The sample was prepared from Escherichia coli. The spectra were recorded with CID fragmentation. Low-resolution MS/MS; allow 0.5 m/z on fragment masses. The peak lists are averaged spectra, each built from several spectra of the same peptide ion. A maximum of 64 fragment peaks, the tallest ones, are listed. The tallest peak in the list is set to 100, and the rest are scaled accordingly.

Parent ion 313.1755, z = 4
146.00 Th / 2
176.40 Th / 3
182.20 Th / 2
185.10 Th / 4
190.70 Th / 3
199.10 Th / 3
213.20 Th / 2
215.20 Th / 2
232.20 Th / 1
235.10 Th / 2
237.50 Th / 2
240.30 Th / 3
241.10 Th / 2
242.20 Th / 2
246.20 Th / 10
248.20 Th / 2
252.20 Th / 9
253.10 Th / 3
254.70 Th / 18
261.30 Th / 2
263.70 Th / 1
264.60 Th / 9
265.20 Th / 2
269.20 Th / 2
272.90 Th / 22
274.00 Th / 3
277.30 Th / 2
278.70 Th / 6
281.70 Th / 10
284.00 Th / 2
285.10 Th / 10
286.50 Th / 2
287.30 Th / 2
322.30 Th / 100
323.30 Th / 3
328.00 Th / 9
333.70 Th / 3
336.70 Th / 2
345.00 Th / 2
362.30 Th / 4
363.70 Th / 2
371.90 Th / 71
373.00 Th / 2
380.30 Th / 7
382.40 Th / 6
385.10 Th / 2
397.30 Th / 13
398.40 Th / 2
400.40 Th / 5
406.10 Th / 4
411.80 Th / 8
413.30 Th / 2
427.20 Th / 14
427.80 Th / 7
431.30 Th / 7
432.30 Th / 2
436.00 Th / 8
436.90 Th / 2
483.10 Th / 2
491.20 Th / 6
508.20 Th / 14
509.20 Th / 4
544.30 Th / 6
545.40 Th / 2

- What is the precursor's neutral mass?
  Computed: 1248.673 Da. Method: (m/z − 1.00728) × 4.

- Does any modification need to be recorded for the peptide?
  Negative.

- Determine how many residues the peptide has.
  10 residues in total.

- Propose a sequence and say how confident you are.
  HNQQVVLFHK (secure, 99%)

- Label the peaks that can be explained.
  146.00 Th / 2 unassigned
176.40 Th / 3 unassigned
182.20 Th / 2 unassigned
185.10 Th / 4 unassigned
190.70 Th / 3 unassigned
199.10 Th / 3 unassigned
213.20 Th / 2 unassigned
215.20 Th / 2 unassigned
232.20 Th / 1 unassigned
235.10 Th / 2 unassigned
237.50 Th / 2 unassigned
240.30 Th / 3 unassigned
241.10 Th / 2 unassigned
242.20 Th / 2 unassigned
246.20 Th / 10 unassigned
248.20 Th / 2 unassigned
252.20 Th / 9 b2
253.10 Th / 3 unassigned
254.70 Th / 18 b4++
261.30 Th / 2 unassigned
263.70 Th / 1 unassigned
264.60 Th / 9 unassigned
265.20 Th / 2 unassigned
269.20 Th / 2 unassigned
272.90 Th / 22 y4++
274.00 Th / 3 unassigned
277.30 Th / 2 unassigned
278.70 Th / 6 unassigned
281.70 Th / 10 unassigned
284.00 Th / 2 unassigned
285.10 Th / 10 unassigned
286.50 Th / 2 unassigned
287.30 Th / 2 unassigned
322.30 Th / 100 y5++
323.30 Th / 3 unassigned
328.00 Th / 9 unassigned
333.70 Th / 3 unassigned
336.70 Th / 2 unassigned
345.00 Th / 2 unassigned
362.30 Th / 4 unassigned
363.70 Th / 2 unassigned
371.90 Th / 71 y6++ or y9+++
373.00 Th / 2 unassigned
380.30 Th / 7 b3
382.40 Th / 6 unassigned
385.10 Th / 2 unassigned
397.30 Th / 13 unassigned
398.40 Th / 2 unassigned
400.40 Th / 5 unassigned
406.10 Th / 4 unassigned
411.80 Th / 8 unassigned
413.30 Th / 2 unassigned
427.20 Th / 14 unassigned
427.80 Th / 7 unassigned
431.30 Th / 7 y3
432.30 Th / 2 y3 M+1
436.00 Th / 8 unassigned
436.90 Th / 2 unassigned
483.10 Th / 2 unassigned
491.20 Th / 6 unassigned
508.20 Th / 14 b4
509.20 Th / 4 b4 M+1
544.30 Th / 6 y4
545.40 Th / 2 y4 M+1